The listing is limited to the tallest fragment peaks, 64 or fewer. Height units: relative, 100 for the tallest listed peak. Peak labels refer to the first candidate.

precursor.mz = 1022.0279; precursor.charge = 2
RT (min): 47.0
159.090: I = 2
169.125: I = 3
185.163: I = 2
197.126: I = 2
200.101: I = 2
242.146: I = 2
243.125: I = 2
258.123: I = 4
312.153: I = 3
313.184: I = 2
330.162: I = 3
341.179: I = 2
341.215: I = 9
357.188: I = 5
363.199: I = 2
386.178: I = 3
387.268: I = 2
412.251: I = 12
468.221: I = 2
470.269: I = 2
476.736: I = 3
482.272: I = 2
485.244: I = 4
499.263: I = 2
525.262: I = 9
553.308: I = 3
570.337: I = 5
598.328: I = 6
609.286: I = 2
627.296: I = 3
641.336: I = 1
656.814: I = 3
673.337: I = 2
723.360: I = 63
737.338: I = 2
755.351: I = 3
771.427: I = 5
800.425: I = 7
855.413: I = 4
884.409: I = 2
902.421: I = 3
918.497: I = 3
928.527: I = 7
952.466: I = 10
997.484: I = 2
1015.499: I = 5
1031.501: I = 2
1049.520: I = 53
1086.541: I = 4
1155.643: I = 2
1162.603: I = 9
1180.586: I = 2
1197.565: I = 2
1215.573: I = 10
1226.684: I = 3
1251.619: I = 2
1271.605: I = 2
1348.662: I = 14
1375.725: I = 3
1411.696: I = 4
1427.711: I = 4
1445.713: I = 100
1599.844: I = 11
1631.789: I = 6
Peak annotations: [(387.27, "y3 +IVR"), (771.43, "y7"), (918.50, "y8 +F"), (1251.62, "y11 +AMM"), (1348.66, "y12 +P"), (1445.71, "y13 +P"), (723.36, "y13^2"), (1631.79, "y14 +W"), (341.22, "b3 +VLQ"), (412.25, "b4 +A"), (598.33, "b5 +W"), (1427.71, "y13-H2O"), (185.16, "a2"), (570.34, "a5"), (200.10, "int. QA"), (242.15, "int. LQ"), (258.12, "int. AW"), (312.15, "int. TDI-H2O"), (313.18, "int. LQA"), (330.16, "int. TDI"), (386.18, "int. QAW"), (499.26, "int. LQAW"), (159.09, "imm(W)")]
First choice: VLQAWPPAMMFPATDIVR
ID confidence: 0.99
Elemental formula: C95H147N23O23S2 | Mass error: -3.4 ppm | Matched intensity: 56% | Cleavages seen: 8 of 17 | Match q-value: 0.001 | Order not fixed by the main ion series: V1-Q3, A8-M10, P12-D15, I16-R18

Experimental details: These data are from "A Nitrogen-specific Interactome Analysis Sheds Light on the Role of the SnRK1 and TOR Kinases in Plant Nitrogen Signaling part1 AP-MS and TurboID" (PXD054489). The origin of the sample is Arabidopsis thaliana. AP-MS: IgG magnetic bead purification of GSrhino baits, on-bead Trypsin/Lys-C digest. PL-MS: TurboID biotinylation, streptavidin enrichment under denaturing conditions, on-bead digest plus acid elution. Nano-LC on 50 cm µPAC C18 column, Q Exactive DDA top5, positive mode. Conditions of this sample: strain: PSB-D cell culture; material: cell suspension culture cells. Proteolytic enzyme: trypsin. Instrument = Q Exactive.